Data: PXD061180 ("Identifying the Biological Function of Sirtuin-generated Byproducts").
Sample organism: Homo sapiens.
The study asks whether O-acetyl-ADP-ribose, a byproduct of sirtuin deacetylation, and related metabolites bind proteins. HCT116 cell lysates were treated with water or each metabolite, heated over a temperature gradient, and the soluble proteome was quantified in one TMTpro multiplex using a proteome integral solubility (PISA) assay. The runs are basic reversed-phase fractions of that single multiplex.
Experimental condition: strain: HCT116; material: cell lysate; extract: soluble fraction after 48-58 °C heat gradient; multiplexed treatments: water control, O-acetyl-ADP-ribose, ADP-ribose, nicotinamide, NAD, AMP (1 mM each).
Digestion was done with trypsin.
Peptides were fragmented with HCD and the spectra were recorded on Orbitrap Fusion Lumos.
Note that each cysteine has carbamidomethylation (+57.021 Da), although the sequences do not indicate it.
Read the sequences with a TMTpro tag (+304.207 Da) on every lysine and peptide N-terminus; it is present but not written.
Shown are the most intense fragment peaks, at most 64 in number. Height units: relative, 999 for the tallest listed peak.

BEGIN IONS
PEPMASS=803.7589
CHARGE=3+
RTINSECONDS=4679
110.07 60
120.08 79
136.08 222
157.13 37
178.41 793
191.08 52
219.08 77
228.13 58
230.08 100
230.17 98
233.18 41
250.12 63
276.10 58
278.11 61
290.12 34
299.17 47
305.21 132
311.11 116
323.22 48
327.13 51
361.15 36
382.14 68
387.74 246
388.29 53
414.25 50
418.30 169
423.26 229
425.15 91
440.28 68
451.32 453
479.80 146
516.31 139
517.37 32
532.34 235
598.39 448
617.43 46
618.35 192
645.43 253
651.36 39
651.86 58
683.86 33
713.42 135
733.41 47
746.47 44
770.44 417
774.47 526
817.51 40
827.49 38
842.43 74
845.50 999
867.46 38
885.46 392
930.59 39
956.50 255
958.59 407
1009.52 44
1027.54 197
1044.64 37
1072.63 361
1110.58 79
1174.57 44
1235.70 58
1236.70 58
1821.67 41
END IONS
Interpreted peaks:
ion	m/z
y1 +K	451.32
y2 +F	598.39
y3 +D	713.42
y4 +G	770.44
y5 +D	885.46
y6 +A	956.50
y7 +A	1027.54
y8 +M[+15.9949]	1174.57
b1 +L	418.30
b2 +N	532.34
b3 +L	645.43
b4 +E	774.47
b5 +A	845.50
b6 +I	958.59
b7 +N	1072.63
b8 +Y	1235.70
y5-H2O	867.46
y7-H2O	1009.52
y8-CH4SO	1110.58
b5-H2O	827.49
a3	617.43
a4	746.47
a5	817.51
a6	930.59
a7	1044.64
internal M[+15.9949]A-CO	191.08
internal M[+15.9949]A	219.08
internal NL	228.13
internal NY-CO	250.12
internal NY	278.11
internal M[+15.9949]AA	290.12
internal AIN	299.17
internal YM[+15.9949]	311.11
internal YM[+15.9949]A	382.14
internal NYM[+15.9949]	425.15
immonium F	120.08
immonium Y	136.08
intact tag	305.21
b8+i	1236.70
Best match: LNLEAINYM[+15.9949]AADGDFK 99%
Formula: C95[13C]14H171N21[15N]4O33S; Precursor mass error: +0.2 ppm; Bonds covered: 15 of 15; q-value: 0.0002; Measured neutral mass: 2408.255 Da; Residues the ladder does not order: none